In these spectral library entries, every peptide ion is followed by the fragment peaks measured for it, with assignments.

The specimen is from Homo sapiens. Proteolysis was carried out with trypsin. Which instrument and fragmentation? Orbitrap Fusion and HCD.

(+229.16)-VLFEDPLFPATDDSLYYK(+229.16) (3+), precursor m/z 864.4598
[110.071,0.03],[120.081,0.30] <immonium F>,[136.075,0.07] <immonium Y>,[141.102,0.05] <PA-CO internal>,
[169.097,0.11] <PA internal>,[173.457,0.40],[173.466,0.04],[183.149,0.05] <PL-CO internal>,
[211.144,0.03] <PL internal>,[219.134,0.03],[230.170,0.18] <intact tag>,[245.129,0.03] <FP internal>,
[248.180,0.06],[259.125,0.03],[270.144,0.08] <PAT internal>,[329.238,0.07] <b1>,
[359.720,0.02],[367.160,0.06],[376.275,0.32] <y1>,[385.171,0.07] <PATD internal>,
[400.874,0.02],[403.764,0.03],[403.798,0.03],[403.858,0.04],
[431.730,0.03],[442.322,0.12] <b2>,[457.291,0.02],[465.760,0.09],
[473.328,0.03],[500.198,0.11] <PATDD internal>,[505.318,0.04],[538.286,0.03],
[539.339,0.47] <y2>,[554.342,0.03],[561.590,0.03],[569.221,0.07],
[574.982,0.02],[587.232,0.09] <PATDDS internal>,[589.393,0.10] <b3>,[593.352,0.03],
[595.990,0.02],[622.453,0.03],[649.286,0.02],[649.799,0.03],
[682.303,0.03],[682.426,0.02],[687.387,0.03],[690.432,0.03],
[692.857,0.05],[700.318,0.04],[701.860,0.05],[702.404,0.46] <y3>,
[713.423,0.02],[718.436,0.14] <b4>,[805.970,0.03],[806.406,0.02],
[807.320,0.03],[815.492,0.14] <y4>,[820.402,0.03],[822.448,0.03],
[826.504,0.03],[833.384,0.03],[833.461,1.00] <b5>,[838.187,0.05],
[850.422,0.03],[855.374,0.03],[858.862,0.03],[862.678,0.03],
[902.520,0.21] <y5>,[928.504,0.03],[930.514,0.10] <b6>,[933.487,0.03],
[938.999,0.03],[975.572,0.04],[1015.602,0.11] <a7>,[1017.538,0.10] <y6>,
[1019.564,0.03],[1042.586,0.03],[1043.599,0.54] <b7>,[1090.110,0.02],
[1113.059,0.03],[1132.572,0.12] <y7>,[1144.049,0.02],[1162.670,0.17] <a8>,
[1184.720,0.03],[1189.653,0.03],[1190.666,0.35] <b8>,[1233.628,0.13] <y8>,
[1245.197,0.03],[1268.680,0.03],[1304.655,0.05] <y9>,[1306.650,0.03],
[1383.695,0.05] <y10-H2O>,[1401.711,0.31] <y10>,[1453.805,0.02],[1548.786,0.03] <y11>,
[1605.781,0.03],[1892.813,0.03],[1929.236,0.06],[1988.891,0.03]
Certainty: confident, 99%

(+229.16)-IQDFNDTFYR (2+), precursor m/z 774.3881
[120.081,0.22] <immonium F>,[136.076,0.19] <immonium Y>,[158.092,0.05] <y1-NH3>,[173.150,0.05],
[173.458,0.44],[175.119,0.32] <y1>,[176.160,0.07],[186.153,0.04],
[206.092,0.05],[230.170,1.00] <intact tag>,[248.180,0.06],[315.259,0.25] <a1>,
[321.156,0.16] <y2-NH3>,[331.217,0.07],[343.254,0.38] <b1>,[359.212,0.15],
[376.275,0.31],[401.166,0.04],[416.234,0.09],[468.224,0.06] <y3-NH3>,
[471.314,0.18] <b2>,[485.251,0.04] <y3>,[486.325,0.05],[501.325,0.06],
[504.335,0.47],[507.315,0.05],[514.354,0.04],[529.318,0.30],
[539.338,0.13],[542.271,0.05],[586.298,0.69] <y4>,[586.342,0.54] <b3>,
[588.367,0.06],[589.390,0.04],[619.358,0.13],[630.365,0.21],
[644.907,0.05],[671.317,0.14],[685.935,0.04],[686.412,0.11],
[694.933,0.05],[701.327,0.09] <y5>,[718.433,0.09],[725.444,0.04],
[733.411,0.15] <b4>,[743.453,0.19],[752.375,0.07],[752.439,0.06],
[752.879,0.11],[752.962,0.08],[765.383,0.07] <p-H2O 2+>,[765.446,0.06],
[765.871,0.17] <p-NH3 2+>,[765.949,0.12],[784.402,0.11],[805.440,0.24],
[815.993,0.09],[816.494,0.20],[847.453,0.13] <b5>,[866.535,0.04],
[872.474,0.10],[873.463,0.04],[885.459,0.05],[908.431,0.06],
[918.525,0.10],[929.533,0.07],[930.549,0.10],[961.478,0.05],
[962.470,0.77] <b6>,[963.461,0.31],[1018.587,0.12],[1019.584,0.21],
[1035.538,0.11] <a7>,[1044.556,0.45],[1046.519,0.05],[1063.524,0.24] <b7>,
[1077.463,0.13] <y8>,[1172.621,0.06],[1182.600,0.09] <a8>,[1188.493,0.12] <y9-NH3>,
[1189.677,0.16],[1192.585,0.05] <b8-H2O>,[1205.520,0.42] <y9>,[1210.596,0.20] <b8>,
[1271.598,0.05],[1318.582,0.12],[1318.746,0.06],[1319.609,0.10],
[1345.662,0.04],[1372.620,0.08],[1373.641,0.09],[1375.633,0.08],
[1389.612,0.19],[1389.790,0.08],[1390.647,0.46],[1390.792,0.15],
[1391.791,0.15],[1392.787,0.16],[1393.650,0.37],[1393.790,0.19]
Certainty: confident, 99%